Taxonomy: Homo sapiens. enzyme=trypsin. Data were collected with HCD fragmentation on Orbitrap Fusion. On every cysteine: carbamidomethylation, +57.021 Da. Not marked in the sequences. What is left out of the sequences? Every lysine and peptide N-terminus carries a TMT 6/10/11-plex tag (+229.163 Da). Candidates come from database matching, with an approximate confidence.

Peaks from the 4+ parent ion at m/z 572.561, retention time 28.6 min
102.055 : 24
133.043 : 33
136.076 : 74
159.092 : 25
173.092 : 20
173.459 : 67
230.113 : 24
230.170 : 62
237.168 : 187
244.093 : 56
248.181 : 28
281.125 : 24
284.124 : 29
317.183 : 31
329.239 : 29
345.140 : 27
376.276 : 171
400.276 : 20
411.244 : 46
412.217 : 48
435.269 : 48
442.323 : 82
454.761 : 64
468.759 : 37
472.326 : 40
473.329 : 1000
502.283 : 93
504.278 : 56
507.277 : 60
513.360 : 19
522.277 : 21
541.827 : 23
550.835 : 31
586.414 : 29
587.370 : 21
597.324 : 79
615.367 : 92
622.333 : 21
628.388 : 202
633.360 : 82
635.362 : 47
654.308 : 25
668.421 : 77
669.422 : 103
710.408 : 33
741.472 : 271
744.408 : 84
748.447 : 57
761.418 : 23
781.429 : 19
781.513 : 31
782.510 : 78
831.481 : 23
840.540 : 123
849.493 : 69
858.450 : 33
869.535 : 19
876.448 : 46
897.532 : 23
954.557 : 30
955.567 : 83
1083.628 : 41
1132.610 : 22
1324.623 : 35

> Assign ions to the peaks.
376.28 = y1 +K, 473.33 = y2 +P, 237.17 = y2^2, 586.41 = y3 +I, 502.28 = b3 +ASN, 615.37 = b4 +L, 744.41 = b5 +E, 858.45 = b6 +N, 1324.62 = b10, 587.37 = a4, 102.06 = imm(E), 136.08 = imm(Y), 230.17 = intact tag

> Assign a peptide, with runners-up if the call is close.
ASNLENSTYDLYTIPK
Probability correct: 99%
Other possibilities: none
Probable second peptide in the scan: AVLDLVDQCPK [z=3] - 400.28 = b2, 513.36 = b3, 628.39 = b4, 633.36 = y3, 741.47 = b5, 761.42 = y4, 840.54 = b6, 876.45 = y5, 955.57 = b7, 1083.63 = b8